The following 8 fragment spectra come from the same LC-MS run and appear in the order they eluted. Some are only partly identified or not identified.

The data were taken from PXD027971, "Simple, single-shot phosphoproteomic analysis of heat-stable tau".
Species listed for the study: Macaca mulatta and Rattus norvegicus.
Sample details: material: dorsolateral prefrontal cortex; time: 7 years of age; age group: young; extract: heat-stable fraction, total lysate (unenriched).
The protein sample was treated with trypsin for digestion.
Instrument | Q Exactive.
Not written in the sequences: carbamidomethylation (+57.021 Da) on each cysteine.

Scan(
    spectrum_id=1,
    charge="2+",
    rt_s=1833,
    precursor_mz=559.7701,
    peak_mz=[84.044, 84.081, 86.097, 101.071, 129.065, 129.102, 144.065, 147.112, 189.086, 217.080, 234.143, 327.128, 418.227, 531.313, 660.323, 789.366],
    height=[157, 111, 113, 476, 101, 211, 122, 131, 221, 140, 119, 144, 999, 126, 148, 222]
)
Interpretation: DTQQDIPSSK (99%)
Formula: C45H75N13O20 | Error: +0.5 ppm | Share of listed intensity explained: 83% | Precursor neutral mass: 1117.526 Da
Peak labels: 418.227 -> y_4 | 101.071 -> imm Q | 189.086 -> a_2 | 129.102 -> y_1-H2O | 84.044 -> imm Q-NH3 | 327.128 -> b_3-H2O | 217.080 -> b_2 | 147.112 -> y_1 | 531.313 -> y_5 | 234.143 -> y_2 | 86.097 -> imm L/I | 84.081 -> imm K-NH3

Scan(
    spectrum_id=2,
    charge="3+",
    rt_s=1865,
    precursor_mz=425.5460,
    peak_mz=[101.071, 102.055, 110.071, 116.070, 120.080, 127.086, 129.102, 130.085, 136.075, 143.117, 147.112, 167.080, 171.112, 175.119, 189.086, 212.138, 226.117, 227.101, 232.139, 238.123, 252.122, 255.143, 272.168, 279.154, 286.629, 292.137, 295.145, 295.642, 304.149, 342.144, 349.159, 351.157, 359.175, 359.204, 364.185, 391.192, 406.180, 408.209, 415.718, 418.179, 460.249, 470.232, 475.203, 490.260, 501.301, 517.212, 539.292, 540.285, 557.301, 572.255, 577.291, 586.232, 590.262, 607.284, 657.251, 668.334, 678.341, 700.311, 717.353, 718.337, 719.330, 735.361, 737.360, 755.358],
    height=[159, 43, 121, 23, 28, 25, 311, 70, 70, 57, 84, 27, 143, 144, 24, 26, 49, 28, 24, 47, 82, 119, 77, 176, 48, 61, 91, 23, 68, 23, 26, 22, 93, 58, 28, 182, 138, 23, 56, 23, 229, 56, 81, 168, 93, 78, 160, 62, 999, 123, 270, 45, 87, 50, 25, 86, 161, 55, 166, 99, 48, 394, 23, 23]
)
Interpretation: GPHGGPSQPTSPR (99%)
Formula: C53H83N19O18 | Error: -0.1 ppm | Share of listed intensity explained: 50% | Precursor neutral mass: 1273.616 Da
Peak labels: 557.301 -> y_5 | 460.249 -> y_4 | 279.154 -> y_5²⁺ | 539.292 -> y_5-H2O | 101.071 -> imm Q | 175.119 -> y_1 | 406.180 -> b_5 | 572.255 -> b_7-H2O | 110.071 -> imm H | 255.143 -> y_2-NH3 | 718.337 -> b_8 | 590.262 -> b_7 | 668.334 -> y_6-NH3 | 252.122 -> b_6²⁺ | 272.168 -> y_2 | 540.285 -> y_5-NH3 | 292.137 -> b_3 | 359.204 -> y_3 | 700.311 -> b_8-H2O | 226.117 -> int. QP | 286.629 -> b_7-H2O²⁺ | 349.159 -> b_4 | 127.086 -> a_2 | 189.086 -> int. TS | 755.358 -> y_7-NH3 | 295.642 -> b_7²⁺ | 351.157 -> b_8-NH3²⁺

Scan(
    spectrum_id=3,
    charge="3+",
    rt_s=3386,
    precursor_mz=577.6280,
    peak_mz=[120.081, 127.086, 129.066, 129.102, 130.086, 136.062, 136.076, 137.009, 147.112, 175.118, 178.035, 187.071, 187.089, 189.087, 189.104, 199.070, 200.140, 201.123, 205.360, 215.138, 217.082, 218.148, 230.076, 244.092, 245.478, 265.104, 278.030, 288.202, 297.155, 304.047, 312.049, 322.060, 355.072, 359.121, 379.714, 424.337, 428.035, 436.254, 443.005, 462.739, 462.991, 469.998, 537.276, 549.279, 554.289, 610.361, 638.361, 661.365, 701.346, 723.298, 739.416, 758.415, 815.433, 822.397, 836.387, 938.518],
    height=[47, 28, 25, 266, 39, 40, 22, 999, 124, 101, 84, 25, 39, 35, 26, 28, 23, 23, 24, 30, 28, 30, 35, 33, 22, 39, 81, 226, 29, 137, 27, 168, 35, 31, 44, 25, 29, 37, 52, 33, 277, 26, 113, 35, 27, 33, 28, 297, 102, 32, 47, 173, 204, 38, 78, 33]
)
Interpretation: KLDQSESQGPPQAFAK (90%)
Formula: C75H119N21O26 | Error: -0.8 ppm | Share of listed intensity explained: 31% | Precursor neutral mass: 1729.862 Da
Peak labels: 661.365 -> y_6 | 129.102 -> y_1-H2O | 815.433 -> y_8 | 758.415 -> y_7 | 147.112 -> y_1 | 701.346 -> b_6 | 120.081 -> imm F | 379.714 -> y_7²⁺ | 130.086 -> y_1-NH3 | 436.254 -> y_4 | 218.148 -> y_2 | 297.155 -> int. PQA | 554.289 -> b_5-H2O | 201.123 -> y_2-NH3 | 200.140 -> y_2-H2O

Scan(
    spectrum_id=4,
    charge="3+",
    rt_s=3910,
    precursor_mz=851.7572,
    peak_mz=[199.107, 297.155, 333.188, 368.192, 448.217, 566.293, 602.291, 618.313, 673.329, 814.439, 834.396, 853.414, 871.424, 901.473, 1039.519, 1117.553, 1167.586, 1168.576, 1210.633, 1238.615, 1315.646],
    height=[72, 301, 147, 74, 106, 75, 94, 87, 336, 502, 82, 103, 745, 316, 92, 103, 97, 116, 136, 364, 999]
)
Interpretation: RDAATSAPTPAQAPTSESPVAVDASR (90%)
Formula: C105H173N33O41 | Error: +1.2 ppm | Share of listed intensity explained: 93% | Precursor neutral mass: 2552.250 Da
Peak labels: 1315.646 -> y_13 | 871.424 -> b_9 | 814.439 -> y_8 | 1238.615 -> b_13 | 673.329 -> b_7 | 901.473 -> y_9 | 297.155 -> int. PAQ | 333.188 -> y_3 | 448.217 -> y_4 | 1117.553 -> y_11 | 853.414 -> b_9-H2O | 1167.586 -> b_12 | 602.291 -> b_6 | 1039.519 -> b_11 | 618.313 -> y_6 | 566.293 -> int. PTPAQA | 368.192 -> int. PAQA | 199.107 -> int. PT

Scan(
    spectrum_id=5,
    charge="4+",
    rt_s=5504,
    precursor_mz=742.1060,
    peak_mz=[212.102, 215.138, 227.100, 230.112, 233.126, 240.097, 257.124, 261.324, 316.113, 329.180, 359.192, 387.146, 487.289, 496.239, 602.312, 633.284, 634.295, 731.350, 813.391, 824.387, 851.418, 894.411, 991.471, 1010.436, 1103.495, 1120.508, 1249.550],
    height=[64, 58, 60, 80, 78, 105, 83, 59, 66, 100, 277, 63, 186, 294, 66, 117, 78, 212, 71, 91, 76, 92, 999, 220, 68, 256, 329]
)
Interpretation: SLQQTSGPATAKDGFNIEEPYEDKPDK (90%)
Formula: C128H197N33O48 | Error: -1.3 ppm | Share of listed intensity explained: 77% | Precursor neutral mass: 2964.395 Da
Peak labels: 991.471 -> y_8 | 1249.550 -> y_10 | 496.239 -> y_8²⁺ | 359.192 -> y_3 | 1120.508 -> y_9 | 731.350 -> y_6 | 487.289 -> y_4 | 633.284 -> int. PYEDK | 329.180 -> b_3 | 894.411 -> y_7 | 257.124 -> int. QQ | 230.112 -> int. QT | 1103.495 -> y_9-NH3 | 602.312 -> y_5 | 212.102 -> int. QT-H2O | 227.100 -> int. EP

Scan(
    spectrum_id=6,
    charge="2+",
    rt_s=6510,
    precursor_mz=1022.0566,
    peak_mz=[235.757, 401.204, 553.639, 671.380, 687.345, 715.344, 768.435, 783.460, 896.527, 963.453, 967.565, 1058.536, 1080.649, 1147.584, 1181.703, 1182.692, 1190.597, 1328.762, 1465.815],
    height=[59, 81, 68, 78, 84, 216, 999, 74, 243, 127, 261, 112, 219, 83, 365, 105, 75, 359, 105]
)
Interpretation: VYSEVHFTLAKPPSVVNR (90%)
Formula: C94H147N25O26 | Error: +1.8 ppm | Share of listed intensity explained: 88% | Precursor neutral mass: 2042.099 Da
Peak labels: 768.435 -> y_7 | 1181.703 -> y_11 | 1328.762 -> y_12 | 967.565 -> y_9 | 896.527 -> y_8 | 1080.649 -> y_10 | 715.344 -> b_6 | 963.453 -> b_8 | 1058.536 -> b_9-H2O | 1465.815 -> y_13 | 687.345 -> a_6 | 1147.584 -> b_10 | 671.380 -> y_6

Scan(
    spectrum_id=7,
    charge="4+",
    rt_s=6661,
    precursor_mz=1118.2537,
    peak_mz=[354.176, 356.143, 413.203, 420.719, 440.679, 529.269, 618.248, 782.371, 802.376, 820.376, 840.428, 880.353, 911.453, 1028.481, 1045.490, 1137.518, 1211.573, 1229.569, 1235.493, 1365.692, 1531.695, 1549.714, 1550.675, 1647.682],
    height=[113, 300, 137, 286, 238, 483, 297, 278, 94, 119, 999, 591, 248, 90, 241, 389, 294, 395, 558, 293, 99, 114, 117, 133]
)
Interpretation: EFQTGKEPQPSPPAQETGYSTLAQSYPSDLPEEPSS(ph)PQER (50%); else EFQTGKEPQPSPPAQETGYSTLAQSYPSDLPEEPS(ph)SPQER (10%)
Precursor neutral mass: 4468.986 Da
Peak labels (best match): 880.353 -> y_7 | 1235.493 -> y_10 | 529.269 -> y_4 | 1229.569 -> b_11 | 1137.518 -> y_10-H3PO4 | 356.143 -> int. PEE | 618.248 -> y_10²⁺ | 1211.573 -> b_11-H2O | 782.371 -> y_7-H3PO4 | 1045.490 -> b_9 | 440.679 -> y_7²⁺ | 413.203 -> int. PSDL | 1647.682 -> y_14 | 820.376 -> b_7 | 1549.714 -> y_14-H3PO4 | 802.376 -> b_7-H2O

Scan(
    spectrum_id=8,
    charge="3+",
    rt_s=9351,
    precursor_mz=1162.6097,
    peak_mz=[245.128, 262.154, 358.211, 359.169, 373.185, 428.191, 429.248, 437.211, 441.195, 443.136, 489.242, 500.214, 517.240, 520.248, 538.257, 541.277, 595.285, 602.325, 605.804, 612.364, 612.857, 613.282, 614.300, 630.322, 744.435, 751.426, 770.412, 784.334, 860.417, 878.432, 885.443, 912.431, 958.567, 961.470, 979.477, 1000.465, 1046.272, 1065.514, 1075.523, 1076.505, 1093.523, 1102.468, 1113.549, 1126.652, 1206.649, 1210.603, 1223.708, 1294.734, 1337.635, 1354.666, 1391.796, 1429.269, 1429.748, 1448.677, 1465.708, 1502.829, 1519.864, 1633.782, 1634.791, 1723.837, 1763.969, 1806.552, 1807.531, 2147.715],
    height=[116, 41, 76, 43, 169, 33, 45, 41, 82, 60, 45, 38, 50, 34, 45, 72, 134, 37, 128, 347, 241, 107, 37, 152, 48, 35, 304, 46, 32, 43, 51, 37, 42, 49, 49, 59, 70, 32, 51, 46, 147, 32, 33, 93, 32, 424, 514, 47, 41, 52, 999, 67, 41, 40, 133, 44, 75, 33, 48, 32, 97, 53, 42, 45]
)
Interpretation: ASNPFLPGGGPATGPSVTNPFQPAPPATLTLNQLR (90%)
Formula: C157H245N43O47 | Error: -0.9 ppm | Share of listed intensity explained: 50% | Precursor neutral mass: 3484.807 Da
Peak labels: 1391.796 -> y_13 | 1223.708 -> y_11 | 612.364 -> y_11²⁺ | 373.185 -> int. PFQ | 630.322 -> b_6 | 245.128 -> a_3 | 1763.969 -> y_16 | 1126.652 -> y_10 | 358.211 -> int. PFL | 1519.864 -> y_14 | 541.277 -> int. PFQPA | 517.240 -> b_5 | 744.435 -> y_6 | 1294.734 -> y_12 | 489.242 -> a_5 | 1502.829 -> y_14-NH3 | 359.169 -> int. NPF | 958.567 -> y_8 | 437.211 -> int. PGGGPA | 500.214 -> b_5-NH3 | 602.325 -> a_6 | 751.426 -> y_14-H2O²⁺